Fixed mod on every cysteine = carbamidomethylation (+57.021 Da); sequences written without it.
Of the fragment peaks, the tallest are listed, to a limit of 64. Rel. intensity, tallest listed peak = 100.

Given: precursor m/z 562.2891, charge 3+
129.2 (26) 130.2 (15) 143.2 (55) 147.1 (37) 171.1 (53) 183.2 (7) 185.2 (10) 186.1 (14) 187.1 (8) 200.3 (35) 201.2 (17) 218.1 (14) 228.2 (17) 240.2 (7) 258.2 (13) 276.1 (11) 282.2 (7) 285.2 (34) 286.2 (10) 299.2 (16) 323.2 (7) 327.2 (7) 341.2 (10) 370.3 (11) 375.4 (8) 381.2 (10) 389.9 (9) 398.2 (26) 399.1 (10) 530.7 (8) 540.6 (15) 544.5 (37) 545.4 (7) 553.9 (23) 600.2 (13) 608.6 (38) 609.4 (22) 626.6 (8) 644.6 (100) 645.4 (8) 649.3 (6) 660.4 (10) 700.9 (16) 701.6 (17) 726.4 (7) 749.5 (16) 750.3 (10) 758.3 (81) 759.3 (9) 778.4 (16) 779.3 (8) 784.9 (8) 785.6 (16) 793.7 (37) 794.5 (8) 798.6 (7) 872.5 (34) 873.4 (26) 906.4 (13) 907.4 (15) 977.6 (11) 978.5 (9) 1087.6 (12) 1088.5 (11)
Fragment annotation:
147.1 → y1+
276.1 → y2+
375.4 → y3+
660.4 → y5+
872.5 → y7+
1087.6 → y9+
544.5 → y9++
608.6 → y10++
644.6 → y11++
700.9 → y12++
758.3 → y13++
793.7 → y14++
171.1 → b2+
285.2 → b3+
398.2 → b4+
129.2 → y1-H2O+
258.2 → y2-H2O+
381.2 → b4-NH3+
143.2 → a2+
399.1 → b4+ iso1
Ranking: {"VANLAESQPDREVEK": "99%"}
Modified residues: none; Molecular formula: C70H117N21O27; Share of listed intensity explained: 55%; Bond coverage: 11 of 14; Precursor neutral mass: 1683.845 Da; Stretches of unproven order: S7-Q8, P9-D10, R11-E12

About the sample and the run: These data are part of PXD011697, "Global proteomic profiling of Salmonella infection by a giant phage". Sample: Salmonella phage SPN3US. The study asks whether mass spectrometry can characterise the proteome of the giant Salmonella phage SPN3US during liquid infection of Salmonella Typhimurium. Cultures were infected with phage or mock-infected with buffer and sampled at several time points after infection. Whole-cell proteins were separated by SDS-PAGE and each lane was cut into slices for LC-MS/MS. Recorded for this sample: material: cells; medium: M9CA medium with glucose. Protein digestion was performed with trypsin. The experiment used Orbitrap Fusion Lumos as its mass spectrometer. The fragment scans are low resolution (about ±0.5 m/z).